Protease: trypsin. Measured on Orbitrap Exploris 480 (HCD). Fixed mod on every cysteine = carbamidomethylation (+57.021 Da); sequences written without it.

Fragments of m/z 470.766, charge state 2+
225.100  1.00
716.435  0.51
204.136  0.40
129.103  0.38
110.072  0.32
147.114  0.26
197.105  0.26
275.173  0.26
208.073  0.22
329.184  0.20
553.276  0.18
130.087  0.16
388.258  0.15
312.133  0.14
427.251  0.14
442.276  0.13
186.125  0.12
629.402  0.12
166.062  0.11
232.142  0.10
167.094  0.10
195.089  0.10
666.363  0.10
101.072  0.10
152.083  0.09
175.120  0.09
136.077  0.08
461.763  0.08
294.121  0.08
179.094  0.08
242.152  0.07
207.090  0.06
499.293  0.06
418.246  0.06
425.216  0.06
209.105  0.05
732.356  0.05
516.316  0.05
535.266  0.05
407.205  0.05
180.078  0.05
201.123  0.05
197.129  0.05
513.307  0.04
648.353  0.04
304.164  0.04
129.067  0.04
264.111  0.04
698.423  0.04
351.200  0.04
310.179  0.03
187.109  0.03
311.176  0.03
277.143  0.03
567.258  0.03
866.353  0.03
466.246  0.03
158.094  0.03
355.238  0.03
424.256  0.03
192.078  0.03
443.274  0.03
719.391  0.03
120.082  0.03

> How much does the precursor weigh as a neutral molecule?
The m/z less the proton mass (1.00728), all multiplied by 2, is 939.517 Da.

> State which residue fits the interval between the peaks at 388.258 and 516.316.
A gap of 128.058 fits glutamine (Q), residue mass 128.059.

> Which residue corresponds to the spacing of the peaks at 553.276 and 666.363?
For a gap of 113.087, the match is leucine or isoleucine (L/I), with residue mass 113.084.

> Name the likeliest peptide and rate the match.
SHSLQLAGK
Confidence in the match: 0.99

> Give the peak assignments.
101.072 imm(Q), 110.072 imm(H), 129.067 internal AG, 129.103 y1-H2O, 130.087 y1-NH3, 147.114 y1, 186.125 y2-H2O, 187.109 y2-NH3, 197.105 a2, 201.123 internal SL, 204.136 y2, 207.090 b2-H2O, 225.100 b2, 242.152 internal LQ, 275.173 y3, 277.143 b5^2, 294.121 b3-H2O, 311.176 internal SLQ-H2O, 312.133 b3, 329.184 internal SLQ, 355.238 internal LQL, 388.258 y4, 407.205 b4-H2O, 418.246 y8-H2O^2, 425.216 b4, 427.251 y8^2, 461.763 p-H2O^2, 466.246 internal HSLQ, 499.293 y5-NH3, 516.316 y5, 535.266 b5-H2O, 553.276 b5, 629.402 y6, 648.353 b6-H2O, 666.363 b6, 698.423 y7-H2O, 716.435 y7, 719.391 b7-H2O

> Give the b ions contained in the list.
b2, b3, b4, b5 and b6.

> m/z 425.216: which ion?
It is b4 at m/z 425.216: the first 4 residues (SHSL), charge 1+.

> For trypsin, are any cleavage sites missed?
None present.

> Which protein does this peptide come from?
T-complex protein 1 subunit eta (A0A8R2APR7), residues 422 to 430.